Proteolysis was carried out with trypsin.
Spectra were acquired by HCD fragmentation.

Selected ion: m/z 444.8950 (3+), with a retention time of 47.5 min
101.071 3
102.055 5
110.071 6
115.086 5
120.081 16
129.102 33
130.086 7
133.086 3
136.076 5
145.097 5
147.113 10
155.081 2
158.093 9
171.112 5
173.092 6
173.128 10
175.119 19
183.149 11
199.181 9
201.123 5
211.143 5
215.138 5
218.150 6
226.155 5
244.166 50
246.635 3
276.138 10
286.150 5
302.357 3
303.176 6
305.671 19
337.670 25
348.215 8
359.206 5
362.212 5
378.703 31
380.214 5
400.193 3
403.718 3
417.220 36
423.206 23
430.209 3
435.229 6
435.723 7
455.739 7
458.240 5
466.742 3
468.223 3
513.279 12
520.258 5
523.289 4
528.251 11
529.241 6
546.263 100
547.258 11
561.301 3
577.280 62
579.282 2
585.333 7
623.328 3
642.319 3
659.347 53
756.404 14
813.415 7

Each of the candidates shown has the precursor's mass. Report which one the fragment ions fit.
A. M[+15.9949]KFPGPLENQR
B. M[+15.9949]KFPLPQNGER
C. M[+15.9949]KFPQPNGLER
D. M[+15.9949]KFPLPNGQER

Final answer: A, M[+15.9949]KFPGPLENQR. Looking at matched b and y ions, we get 14 for A, 6 for B, 7 for C and 6 for D.

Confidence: 0.99
What each peak is:
  101.071 Q immonium
  102.055 E immonium
  120.081 F immonium
  155.081 PG internal
  158.093 y1-NH3
  175.119 y1
  183.149 PL-CO internal
  211.143 PL internal
  276.138 b2
  286.150 y2-NH3
  303.176 y2
  337.670 b6^2
  359.206 b3-CH4SO
  378.703 y6^2
  400.193 y3-NH3
  417.220 y3
  423.206 b3
  455.739 y8^2
  513.279 b5-CH4SO
  520.258 b4
  528.251 y4-H2O
  529.241 y4-NH3
  546.263 y4
  577.280 b5
  642.319 y5-NH3
  659.347 y5
  756.404 y6
  813.415 y7